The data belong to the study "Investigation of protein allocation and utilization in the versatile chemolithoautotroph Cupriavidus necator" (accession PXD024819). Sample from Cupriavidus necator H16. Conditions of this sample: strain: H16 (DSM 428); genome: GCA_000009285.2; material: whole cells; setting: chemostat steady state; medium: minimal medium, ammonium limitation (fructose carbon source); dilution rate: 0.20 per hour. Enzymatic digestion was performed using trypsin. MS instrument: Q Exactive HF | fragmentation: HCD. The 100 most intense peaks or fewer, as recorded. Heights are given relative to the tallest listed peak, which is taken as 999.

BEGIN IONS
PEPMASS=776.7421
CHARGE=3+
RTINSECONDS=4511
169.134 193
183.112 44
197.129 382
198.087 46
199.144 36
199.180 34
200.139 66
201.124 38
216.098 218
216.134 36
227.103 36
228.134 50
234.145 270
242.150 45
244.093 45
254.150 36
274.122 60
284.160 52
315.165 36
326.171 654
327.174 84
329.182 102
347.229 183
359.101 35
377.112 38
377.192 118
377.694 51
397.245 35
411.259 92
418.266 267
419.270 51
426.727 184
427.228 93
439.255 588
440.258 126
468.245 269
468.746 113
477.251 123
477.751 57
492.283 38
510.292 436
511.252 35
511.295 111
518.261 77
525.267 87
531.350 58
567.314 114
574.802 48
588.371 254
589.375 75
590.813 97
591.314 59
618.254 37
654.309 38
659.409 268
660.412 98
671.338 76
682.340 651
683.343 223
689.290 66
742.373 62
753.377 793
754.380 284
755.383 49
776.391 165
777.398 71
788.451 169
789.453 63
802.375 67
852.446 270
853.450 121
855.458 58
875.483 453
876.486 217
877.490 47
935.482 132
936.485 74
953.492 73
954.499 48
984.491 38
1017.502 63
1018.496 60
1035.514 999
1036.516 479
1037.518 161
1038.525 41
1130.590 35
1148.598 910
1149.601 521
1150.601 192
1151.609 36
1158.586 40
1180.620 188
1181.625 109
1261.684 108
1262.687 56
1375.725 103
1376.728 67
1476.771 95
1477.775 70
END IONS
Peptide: [+26.0157]-VAELAGDAVTNIIC[+57.0215]SEAGLALSK - 0.90
Calculated mass: 2327.2043 Da | Matched intensity: 85% | Backbone bonds with an ion: 20 of 22 | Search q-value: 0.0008 | Protein: ABC-type transporter, periplasmic component: HAAT family (livK2, Q0K7B6) | Position in protein: 283-305 | Residues the ladder does not order: V1-A2, S22-K23
Peak assignments: a2 (169.134) | b2 (197.129) | int TN-H2O (198.087) | int NI-CO (200.139) | y4-NH3²⁺ (201.124) | int TN (216.098) | y2-H2O (216.134) | int NI (228.134) | y2 (234.145) | int LAG (242.150) | int AGD (244.093) | int IC[+57.0215] (274.122) | int VTN (315.165) | b3 (326.171) | b3+i (327.174) | int TNI (329.182) | y3 (347.229) | int C[+57.0215]SE-H2O (359.101) | int C[+57.0215]SE (377.112) | a4 (411.259) | y4 (418.266) | y4+i (419.270) | b4 (439.255) | b4+i (440.258) | b5-H2O (492.283) | b5 (510.292) | b5+i (511.295) | y10²⁺ (518.261) | y5 (531.350) | b6 (567.314) | y11²⁺ (574.802) | y6 (588.371) | y6+i (589.375) | y7 (659.409) | y7+i (660.412) | b7 (682.340) | b7+i (683.343) | b8 (753.377) | b8+i (754.380) | b8+2i (755.383) | y8 (788.451) | y8+i (789.453) | b9 (852.446) | b9+i (853.450) | y9 (875.483) | y9+i (876.486) | y9+2i (877.490) | b10-H2O (935.482) | b10-H2O+i (936.485) | b10 (953.492) | b10+i (954.499) | y10-H2O (1017.502) | y10-H2O+i (1018.496) | y10 (1035.514) | y10+i (1036.516) | y10+2i (1037.518) | y10+3i (1038.525) | y11-H2O (1130.590) | y11 (1148.598) | y11+i (1149.601) | y11+2i (1150.601) | y11+3i (1151.609) | b12 (1180.620) | b12+i (1181.625) | y12 (1261.684) | y12+i (1262.687) | y13 (1375.725) | y13+i (1376.728) | y14 (1476.771) | y14+i (1477.775)